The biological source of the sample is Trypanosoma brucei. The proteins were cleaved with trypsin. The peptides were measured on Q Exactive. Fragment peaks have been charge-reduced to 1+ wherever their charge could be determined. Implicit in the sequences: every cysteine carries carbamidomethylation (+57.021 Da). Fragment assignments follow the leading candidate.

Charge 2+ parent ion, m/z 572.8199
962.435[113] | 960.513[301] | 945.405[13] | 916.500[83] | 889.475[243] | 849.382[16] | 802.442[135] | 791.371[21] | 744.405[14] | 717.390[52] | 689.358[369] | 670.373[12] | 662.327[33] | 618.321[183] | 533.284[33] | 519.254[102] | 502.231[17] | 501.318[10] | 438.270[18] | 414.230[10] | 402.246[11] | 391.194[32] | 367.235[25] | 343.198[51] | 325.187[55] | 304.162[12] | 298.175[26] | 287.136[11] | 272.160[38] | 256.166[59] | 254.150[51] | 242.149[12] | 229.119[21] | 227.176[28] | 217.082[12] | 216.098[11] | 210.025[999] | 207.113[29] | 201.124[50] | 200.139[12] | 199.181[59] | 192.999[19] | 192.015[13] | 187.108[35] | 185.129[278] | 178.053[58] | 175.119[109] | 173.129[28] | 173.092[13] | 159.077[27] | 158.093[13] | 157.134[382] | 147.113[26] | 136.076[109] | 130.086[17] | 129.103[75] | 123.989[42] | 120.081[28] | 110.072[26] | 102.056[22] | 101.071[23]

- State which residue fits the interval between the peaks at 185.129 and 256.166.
  Difference 71.037, in line with alanine (A) (residue mass 71.037).

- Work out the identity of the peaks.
  101.071: imm Q; 102.056: imm E; 157.134: a2; 158.093: y1-17; 159.077: int. AS; 173.129: int. SL-28; 175.119: y1; 185.129: b2; 201.124: int. SL; 216.098: int. QS; 217.082: int. SE; 254.150: int. LAS-18; 256.166: b3; 272.160: int. LAS; 287.136: y2-17; 304.162: y2; 325.187: b4-18; 343.198: b4; 391.194: y3; 438.270: b5-18; 502.231: y4-17; 519.254: y4; 618.321: y5; 689.358: y6; 802.442: y7; 889.475: y8; 960.513: y9

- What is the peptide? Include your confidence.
  ALASLAVQSER
Assignment confidence: secure, 99%

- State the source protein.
  Proteasome regulatory non-ATPase subunit 11 (Tb10.70.4510, Q38BU2), residues 247 to 257.

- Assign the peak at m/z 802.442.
  That's y7 at m/z 802.442, in other words the last 7 residues (LAVQSER), charge 1+.